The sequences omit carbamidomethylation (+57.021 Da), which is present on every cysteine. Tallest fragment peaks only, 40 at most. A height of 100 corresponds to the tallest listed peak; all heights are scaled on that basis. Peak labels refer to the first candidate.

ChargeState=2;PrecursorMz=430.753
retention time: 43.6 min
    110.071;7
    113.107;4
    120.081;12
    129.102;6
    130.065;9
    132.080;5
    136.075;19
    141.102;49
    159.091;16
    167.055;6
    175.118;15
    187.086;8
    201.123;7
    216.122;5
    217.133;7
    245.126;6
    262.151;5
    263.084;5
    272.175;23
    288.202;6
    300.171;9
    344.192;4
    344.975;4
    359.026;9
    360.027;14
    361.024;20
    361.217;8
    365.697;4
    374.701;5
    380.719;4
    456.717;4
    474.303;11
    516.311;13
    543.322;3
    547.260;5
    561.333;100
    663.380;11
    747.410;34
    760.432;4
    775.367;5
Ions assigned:
m/z 175.12: y(1)+ +R
m/z 262.15: y(2)+ +S
m/z 361.22: y(3)+ +V
m/z 474.30: y(4)+ +L
m/z 561.33: y(5)+ +S
m/z 747.41: y(6)+ +W
m/z 300.17: b(2)+ +IW
m/z 245.13: y(2)-NH3+
m/z 344.19: y(3)-NH3+
m/z 543.32: y(5)-H2O+
m/z 365.70: y(6)-NH3++
m/z 272.18: a(2)+
m/z 201.12: internal SL
m/z 159.09: imm. W
Leading candidate: IWSLVSR [0.99]
Elemental formula: C40H65N11O10
Calculated monoisotopic mass: 859.4916 Da
Intensity explained: 50%
Bonds covered: 6 of 6

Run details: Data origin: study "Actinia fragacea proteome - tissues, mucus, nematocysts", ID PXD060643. The sample was obtained from Actinia fragacea. Experimental condition: extract: SDT buffer protein extract, trypsin digest. Digestion protease: trypsin. Instrument: Q Exactive HF.